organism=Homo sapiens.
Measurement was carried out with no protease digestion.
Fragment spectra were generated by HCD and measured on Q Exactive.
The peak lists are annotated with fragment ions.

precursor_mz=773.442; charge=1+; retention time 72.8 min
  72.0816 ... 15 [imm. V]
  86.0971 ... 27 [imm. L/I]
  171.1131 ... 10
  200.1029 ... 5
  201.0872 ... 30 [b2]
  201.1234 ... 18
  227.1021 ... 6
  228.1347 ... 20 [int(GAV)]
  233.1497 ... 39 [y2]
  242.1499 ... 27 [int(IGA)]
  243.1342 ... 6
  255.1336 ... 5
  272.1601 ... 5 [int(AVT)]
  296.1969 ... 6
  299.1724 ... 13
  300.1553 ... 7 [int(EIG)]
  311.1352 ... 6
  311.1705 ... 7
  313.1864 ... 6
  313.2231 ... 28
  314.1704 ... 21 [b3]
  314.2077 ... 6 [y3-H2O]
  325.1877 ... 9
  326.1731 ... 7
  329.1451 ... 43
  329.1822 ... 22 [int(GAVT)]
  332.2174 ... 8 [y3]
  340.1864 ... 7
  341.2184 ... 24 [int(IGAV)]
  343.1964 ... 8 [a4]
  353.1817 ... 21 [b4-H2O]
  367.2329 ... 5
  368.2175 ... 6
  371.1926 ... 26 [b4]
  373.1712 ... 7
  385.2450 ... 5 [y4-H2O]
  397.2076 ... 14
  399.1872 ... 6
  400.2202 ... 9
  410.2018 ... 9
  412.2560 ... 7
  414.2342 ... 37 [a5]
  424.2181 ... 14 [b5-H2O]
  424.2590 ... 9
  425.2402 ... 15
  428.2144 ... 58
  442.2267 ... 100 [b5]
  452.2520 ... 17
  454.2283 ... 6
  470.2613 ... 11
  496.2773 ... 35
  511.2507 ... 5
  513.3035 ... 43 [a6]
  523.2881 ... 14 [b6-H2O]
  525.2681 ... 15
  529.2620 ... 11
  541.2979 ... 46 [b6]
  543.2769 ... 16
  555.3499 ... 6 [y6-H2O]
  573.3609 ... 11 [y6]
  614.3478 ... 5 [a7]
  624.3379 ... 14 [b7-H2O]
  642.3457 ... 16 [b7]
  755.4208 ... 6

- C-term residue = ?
  L/I, that is, leucine or isoleucine.

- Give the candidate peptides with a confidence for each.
  AEIGAVTL, confident, 99%

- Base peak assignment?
  The ion at m/z 442.2267 is b5, corresponding to the first 5 residues (AEIGA), charge 1+.

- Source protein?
  tRNA-splicing endonuclease subunit Sen34 (TSEN34, Q9BSV6), residues 61 to 68.

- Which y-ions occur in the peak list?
  y2, y3 and y6.